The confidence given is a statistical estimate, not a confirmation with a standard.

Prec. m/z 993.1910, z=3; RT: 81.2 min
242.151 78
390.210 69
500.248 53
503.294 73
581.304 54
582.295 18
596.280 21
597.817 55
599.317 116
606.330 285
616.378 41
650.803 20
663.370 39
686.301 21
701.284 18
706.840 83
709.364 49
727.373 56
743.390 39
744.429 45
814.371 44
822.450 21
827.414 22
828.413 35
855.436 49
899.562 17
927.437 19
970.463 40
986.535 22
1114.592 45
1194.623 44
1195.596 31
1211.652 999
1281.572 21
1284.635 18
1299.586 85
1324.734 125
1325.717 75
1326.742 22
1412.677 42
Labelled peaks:
390.210	y3
503.294	y4
616.378	y5
744.429	y6
986.535	y8
1114.592	y10
1211.652	y11
606.330	y11^2
1324.734	y12
500.248	b6
599.317	b7
727.373	b8
855.436	b9
970.463	b10
1299.586	b14
1412.677	b15
1194.623	y11-NH3
597.817	y11-NH3^2
581.304	b7-H2O
582.295	b7-NH3
709.364	b8-H2O
1281.572	b14-H2O
242.151	int(QI)
596.280	int(PGANQQ)
Sequences that fit:
1) AATGAQVQQDGSGQIQIIPGANQQIITNR, 99%
Mods: none | Theoretical neutral mass: 2976.5377 Da | Precursor mass error: +4.5 ppm | Bond coverage: 15 of 28 | Protein's organism: Homo sapiens | Precursor neutral mass: 2976.551 Da | Order not fixed by the main ion series: A1-Q6, G11-Q14, Q16-I17, G20-A21, N22-Q23, T27-R29

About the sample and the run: Sample source (organism): Homo sapiens. Nuclear extracts incubated with immobilised DNA baits; on-bead digestion, direct dimethyl labeling (forward/reverse swap) or label-free; nuclear proteomes by FASP with SAX fractionation and UPS2 spike-in; Q Exactive LC-MS/MS. Recorded for this sample: treatment: SP1 motif DNA; method: label-free. MS/MS fragmentation: HCD.